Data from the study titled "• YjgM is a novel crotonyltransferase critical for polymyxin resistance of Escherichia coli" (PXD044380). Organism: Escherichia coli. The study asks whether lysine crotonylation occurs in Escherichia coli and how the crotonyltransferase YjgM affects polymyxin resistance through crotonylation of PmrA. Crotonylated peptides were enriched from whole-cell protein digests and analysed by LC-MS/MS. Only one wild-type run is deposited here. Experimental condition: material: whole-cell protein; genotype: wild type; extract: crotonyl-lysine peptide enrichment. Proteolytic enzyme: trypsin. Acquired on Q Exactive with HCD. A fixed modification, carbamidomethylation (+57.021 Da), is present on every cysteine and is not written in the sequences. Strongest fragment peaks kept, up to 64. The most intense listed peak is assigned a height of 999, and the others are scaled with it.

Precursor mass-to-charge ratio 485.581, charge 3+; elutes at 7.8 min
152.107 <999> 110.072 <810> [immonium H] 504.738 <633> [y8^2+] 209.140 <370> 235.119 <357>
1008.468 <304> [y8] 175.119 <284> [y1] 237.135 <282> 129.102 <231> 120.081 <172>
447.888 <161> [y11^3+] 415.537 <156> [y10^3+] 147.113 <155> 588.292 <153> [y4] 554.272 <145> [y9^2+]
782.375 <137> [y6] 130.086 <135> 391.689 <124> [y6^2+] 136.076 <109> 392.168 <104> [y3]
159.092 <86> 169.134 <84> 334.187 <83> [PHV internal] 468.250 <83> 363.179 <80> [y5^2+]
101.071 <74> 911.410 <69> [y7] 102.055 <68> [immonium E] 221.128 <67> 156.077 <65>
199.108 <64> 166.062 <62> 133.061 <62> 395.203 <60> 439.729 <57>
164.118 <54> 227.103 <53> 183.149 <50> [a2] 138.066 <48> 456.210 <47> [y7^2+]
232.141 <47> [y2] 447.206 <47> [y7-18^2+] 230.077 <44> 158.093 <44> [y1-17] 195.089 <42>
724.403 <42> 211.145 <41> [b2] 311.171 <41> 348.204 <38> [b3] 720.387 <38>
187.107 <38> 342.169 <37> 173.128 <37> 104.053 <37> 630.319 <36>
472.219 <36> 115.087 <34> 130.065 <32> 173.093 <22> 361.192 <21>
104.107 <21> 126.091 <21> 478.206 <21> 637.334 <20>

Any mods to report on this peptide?
Yes. On the peptide: crotonylation on K9.

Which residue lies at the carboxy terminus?
Arginine (R).

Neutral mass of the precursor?
1453.721 Da. Working: subtract the proton mass 1.00728 from the m/z, then multiply by 3.

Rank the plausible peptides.
LPHVPEGHK[+68.0262]CGR
How sure: very strong, 99%